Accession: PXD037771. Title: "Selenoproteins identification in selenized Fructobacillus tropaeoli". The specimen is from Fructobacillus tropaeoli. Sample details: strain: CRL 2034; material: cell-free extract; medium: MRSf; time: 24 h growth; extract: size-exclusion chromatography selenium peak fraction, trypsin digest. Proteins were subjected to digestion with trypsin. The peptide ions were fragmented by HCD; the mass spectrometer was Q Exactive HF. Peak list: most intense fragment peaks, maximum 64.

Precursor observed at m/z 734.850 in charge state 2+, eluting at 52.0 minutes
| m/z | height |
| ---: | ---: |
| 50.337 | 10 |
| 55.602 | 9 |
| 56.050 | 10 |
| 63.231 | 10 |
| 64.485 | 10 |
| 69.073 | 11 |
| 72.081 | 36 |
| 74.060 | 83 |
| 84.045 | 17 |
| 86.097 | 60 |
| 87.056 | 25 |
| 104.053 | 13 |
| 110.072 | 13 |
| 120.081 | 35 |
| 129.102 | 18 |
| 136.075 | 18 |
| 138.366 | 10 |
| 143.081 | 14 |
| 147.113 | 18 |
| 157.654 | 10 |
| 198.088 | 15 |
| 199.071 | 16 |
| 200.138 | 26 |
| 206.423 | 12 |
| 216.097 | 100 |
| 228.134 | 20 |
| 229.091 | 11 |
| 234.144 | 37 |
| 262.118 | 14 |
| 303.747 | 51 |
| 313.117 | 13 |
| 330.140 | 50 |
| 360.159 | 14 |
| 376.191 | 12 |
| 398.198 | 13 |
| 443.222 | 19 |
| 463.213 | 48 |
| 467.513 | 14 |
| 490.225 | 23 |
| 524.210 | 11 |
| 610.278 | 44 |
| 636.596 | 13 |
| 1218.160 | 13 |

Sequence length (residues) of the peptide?
14 residues long.

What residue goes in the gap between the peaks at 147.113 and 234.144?
A gap of 87.031 fits serine (S), residue mass 87.032.

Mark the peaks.
147.113 -> y1, 234.144 -> y2, 463.213 -> y5, 610.278 -> y6, 216.097 -> b2, 330.140 -> b3, 443.222 -> b4, 129.102 -> y1-H2O, 198.088 -> b2-H2O, 199.071 -> b2-NH3, 313.117 -> b3-NH3, 74.060 -> a1, 200.138 -> internal NL-CO, 228.134 -> internal NL, 229.091 -> internal NN, 262.118 -> internal FGG, 86.097 -> imm(L/I), 87.056 -> imm(N), 120.081 -> imm(F)

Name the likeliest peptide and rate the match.
TNNLDTSIFGGDSK
P(correct): 99%

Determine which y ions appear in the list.
y1, y2, y5 and y6.

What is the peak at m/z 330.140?
m/z 330.140 corresponds to b3, i.e. the first 3 residues (TNN), charge 1+.

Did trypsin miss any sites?
It has none.

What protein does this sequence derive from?
Lysozyme (R53137_KAKDMLNK_00469, A0ABM9MQY5), residues 183 to 196 (other genes whose proteins hold it: 1).